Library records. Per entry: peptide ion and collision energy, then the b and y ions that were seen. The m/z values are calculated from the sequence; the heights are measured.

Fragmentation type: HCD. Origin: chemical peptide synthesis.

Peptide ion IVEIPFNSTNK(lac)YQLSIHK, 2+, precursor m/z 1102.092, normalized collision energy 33
147.113 = 109 "y1", 213.160 = 863 "b2", 284.172 = 175 "y2", 342.202 = 999 "b3", 397.256 = 43 "y3", 484.288 = 128 "y4", 597.372 = 74 "y5", 874.952 = 153 "y14 2+",
888.494 = 111 "y7", 1088.610 = 74 "y8", 1202.653 = 61 "y9", 1303.700 = 88 "y10", 1390.733 = 138 "y11", 1504.775 = 82 "y12", 1748.897 = 330 "y14"

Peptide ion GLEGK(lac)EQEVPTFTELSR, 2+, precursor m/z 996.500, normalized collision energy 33
171.113 = 46 "b2", 175.119 = 136 "y1", 262.151 = 30 "y2", 300.155 = 38 "b3", 357.177 = 32 "b4", 375.235 = 72 "y3", 504.278 = 41 "y4", 557.293 = 41 "b5",
605.325 = 55 "y5", 686.336 = 33 "b6", 752.394 = 33 "y6", 814.394 = 14 "b7", 853.441 = 25 "y7", 943.437 = 36 "b8", 950.494 = 999 "y8", 1042.505 = 33 "b9",
1049.563 = 249 "y9", 1178.605 = 207 "y10", 1306.664 = 181 "y11", 1435.706 = 237 "y12", 1692.844 = 32 "y14"

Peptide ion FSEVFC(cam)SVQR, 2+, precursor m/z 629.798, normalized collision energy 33
175.119 = 114 "y1", 235.108 = 141 "b2", 303.178 = 72 "y2", 325.158 = 11 "y5 2+", 364.150 = 153 "b3", 398.692 = 21 "y6 2+", 402.246 = 45 "y3", 448.226 = 4 "y7 2+",
463.219 = 43 "b4", 489.278 = 183 "y4", 649.309 = 431 "y5", 796.377 = 999 "y6", 895.445 = 408 "y7", 1024.488 = 300 "y8", 1111.520 = 219 "y9"

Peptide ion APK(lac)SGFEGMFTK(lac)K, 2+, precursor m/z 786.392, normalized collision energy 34
147.113 = 249 "y1", 169.097 = 162 "b2", 347.229 = 320 "y2", 369.213 = 895 "b3", 448.277 = 295 "y3", 456.245 = 142 "b4", 595.345 = 215 "y4", 726.385 = 61 "y5",
750.874 = 356 "y12 2+", 783.407 = 341 "y6", 912.450 = 186 "y7", 977.440 = 82 "b9", 1059.518 = 161 "y8", 1116.539 = 444 "y9", 1203.571 = 999 "y10", 1403.688 = 348 "y11"

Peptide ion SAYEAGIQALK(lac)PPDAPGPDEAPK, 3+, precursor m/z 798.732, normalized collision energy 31
147.113 = 216 "y1", 159.076 = 151 "b2", 244.166 = 199 "y2", 280.140 = 19 "y5 2+", 315.203 = 86 "y3", 322.140 = 108 "b3", 357.177 = 45 "y7 2+", 405.703 = 121 "y8 2+",
444.245 = 260 "y4", 451.182 = 85 "b4", 498.735 = 22 "y10 2+", 547.262 = 108 "y11 2+", 559.272 = 114 "y5", 579.241 = 98 "b6", 595.788 = 999 "y12 2+", 602.814 = 99 "b11 2+",
656.325 = 90 "y6", 692.325 = 122 "b7", 713.346 = 68 "y7", 792.899 = 12 "b15 2+", 810.399 = 180 "y8", 820.384 = 101 "b8", 881.436 = 115 "y9", 891.421 = 95 "b9",
908.478 = 7 "y17 2+", 996.463 = 48 "y10", 1004.505 = 79 "b10", 1040.497 = 20 "b20 2+", 1093.516 = 114 "y11", 1118.560 = 38 "y21 2+", 1124.542 = 14 "b22 2+", 1190.569 = 960 "y12",
1204.621 = 18 "b11", 1390.685 = 34 "y13", 1503.769 = 13 "y14"

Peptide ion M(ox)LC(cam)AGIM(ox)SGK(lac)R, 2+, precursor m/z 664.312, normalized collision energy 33
175.119 = 150 "y1", 261.127 = 67 "b2", 375.235 = 112 "y2", 390.208 = 10 "y6 2+", 418.718 = 15 "y7 2+", 549.216 = 101 "b5", 779.408 = 129 "y6", 836.429 = 999 "y7"

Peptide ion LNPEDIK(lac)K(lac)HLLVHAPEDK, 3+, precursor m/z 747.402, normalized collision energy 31
147.113 = 892 "y1", 228.134 = 704 "b2", 262.140 = 399 "y2", 348.669 = 36 "y6 2+", 398.203 = 93 "y7 2+", 454.230 = 84 "b4", 488.235 = 773 "y4", 511.287 = 36 "y9 2+",
579.817 = 34 "y10 2+", 679.875 = 262 "y11 2+", 682.341 = 56 "b6", 696.331 = 307 "y6", 723.404 = 26 "b11 2+", 772.938 = 29 "b12 2+", 779.933 = 217 "y12 2+", 795.400 = 338 "y7",
836.475 = 55 "y13 2+", 841.467 = 10 "b13 2+", 876.986 = 340 "b14 2+", 893.989 = 316 "y14 2+", 908.484 = 86 "y8", 925.512 = 147 "b15 2+", 990.033 = 226 "b16 2+", 1007.036 = 999 "y16 2+",
1021.568 = 99 "y9", 1047.547 = 15 "b17 2+", 1158.627 = 266 "y10", 1558.859 = 36 "y12"

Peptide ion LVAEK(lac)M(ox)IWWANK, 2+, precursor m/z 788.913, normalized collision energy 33
147.113 = 419 "y1", 213.160 = 929 "b2", 261.156 = 654 "y2", 284.197 = 213 "b3", 332.193 = 778 "y3", 409.221 = 37 "y6 2+", 413.239 = 62 "b4", 518.272 = 999 "y4",
582.797 = 197 "y8 2+", 613.356 = 43 "b5", 647.318 = 99 "y9 2+", 704.352 = 865 "y5", 760.391 = 122 "b6", 817.436 = 345 "y6", 873.475 = 88 "b7", 964.471 = 436 "y7",
1164.587 = 225 "y8", 1245.634 = 75 "b9", 1293.630 = 128 "y9", 1364.667 = 360 "y10"

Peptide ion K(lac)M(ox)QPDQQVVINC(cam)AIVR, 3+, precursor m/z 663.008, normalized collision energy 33
175.119 = 442 "y1", 274.187 = 196 "y2", 287.139 = 29 "b4 2+", 344.652 = 431 "b5 2+", 348.159 = 365 "b2", 366.695 = 57 "y6 2+", 387.271 = 132 "y3", 408.681 = 467 "b6 2+",
458.309 = 216 "y4", 472.711 = 563 "b7 2+", 476.217 = 999 "b3", 522.245 = 199 "b8 2+", 571.779 = 67 "b9 2+", 573.270 = 40 "b4", 688.297 = 583 "b5", 816.356 = 474 "b6",
944.414 = 715 "b7", 1043.483 = 211 "b8", 1142.551 = 94 "b9"

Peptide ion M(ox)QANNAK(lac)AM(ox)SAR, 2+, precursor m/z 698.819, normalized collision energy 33
276.101 = 999 "b2", 333.188 = 326 "y3", 347.138 = 536 "b3", 551.261 = 798 "y5", 751.377 = 721 "y6", 936.457 = 628 "y8", 1050.500 = 810 "y9", 1121.537 = 948 "y10"

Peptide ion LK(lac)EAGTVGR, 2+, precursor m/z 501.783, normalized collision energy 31
175.119 = 508 "y1", 232.140 = 28 "y2", 314.207 = 326 "b2", 331.209 = 28 "y3", 432.257 = 24 "y4", 443.250 = 69 "b3", 445.241 = 135 "y8 2+", 489.278 = 242 "y5",
514.287 = 28 "b4", 560.315 = 378 "y6", 672.356 = 39 "b6", 689.358 = 999 "y7", 889.474 = 149 "y8"